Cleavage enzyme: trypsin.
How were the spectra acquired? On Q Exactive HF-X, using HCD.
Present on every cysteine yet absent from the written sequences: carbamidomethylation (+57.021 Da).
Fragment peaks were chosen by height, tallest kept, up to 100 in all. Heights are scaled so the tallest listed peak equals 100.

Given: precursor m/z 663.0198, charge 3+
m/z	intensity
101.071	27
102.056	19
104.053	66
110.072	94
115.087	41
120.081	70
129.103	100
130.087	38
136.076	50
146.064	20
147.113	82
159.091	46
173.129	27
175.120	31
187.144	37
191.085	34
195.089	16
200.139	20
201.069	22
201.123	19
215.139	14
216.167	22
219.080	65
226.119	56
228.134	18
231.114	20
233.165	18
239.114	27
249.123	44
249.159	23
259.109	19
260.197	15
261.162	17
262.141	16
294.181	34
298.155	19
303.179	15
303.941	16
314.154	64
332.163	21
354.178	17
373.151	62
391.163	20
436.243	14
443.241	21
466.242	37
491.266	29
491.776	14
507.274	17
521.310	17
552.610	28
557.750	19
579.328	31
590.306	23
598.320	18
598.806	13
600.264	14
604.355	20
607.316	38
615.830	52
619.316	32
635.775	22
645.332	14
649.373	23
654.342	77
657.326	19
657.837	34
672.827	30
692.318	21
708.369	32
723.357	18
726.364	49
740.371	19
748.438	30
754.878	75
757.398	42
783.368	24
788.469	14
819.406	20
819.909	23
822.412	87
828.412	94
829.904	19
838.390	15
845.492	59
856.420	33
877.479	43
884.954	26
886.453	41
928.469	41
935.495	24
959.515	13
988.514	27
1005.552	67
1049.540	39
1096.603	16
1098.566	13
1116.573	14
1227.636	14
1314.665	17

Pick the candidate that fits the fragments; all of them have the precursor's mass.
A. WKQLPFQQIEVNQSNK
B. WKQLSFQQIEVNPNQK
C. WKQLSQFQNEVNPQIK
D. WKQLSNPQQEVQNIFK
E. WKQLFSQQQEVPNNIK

Option: D; peptide: WKQLSNPQQEVQNIFK. Matches (b and y ions) = 3 for A, 3 for B, 3 for C, 10 for D and 3 for E.

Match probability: 99%
Fragment matches: imm. Q (101.07), imm. E (102.06), imm. F (120.08), y1-H2O (129.10), y1-NH3 (130.09), y1 (147.11), imm. W (159.09), y4^2 (261.16), y2 (294.18), b2-NH3 (298.16), int PQQ (354.18), b3 (443.24), y4 (521.31), y10-NH3^2 (607.32), y10^2 (615.83), y5 (649.37), b6-NH3 (740.37), y6 (748.44), b6 (757.40), y7 (877.48), y8-NH3 (988.51), y9-NH3 (1116.57)
Likely co-fragmented peptide: MSIFGHSMGGHGALICALK, charge 3, m/z 663.00; its peaks: b2 (219.08), y2 (260.20), b3 (332.16), y4 (491.27), y5 (604.36), y7 (788.47), y8 (845.49), y11 (1096.60), y12 (1227.64), y13 (1314.67)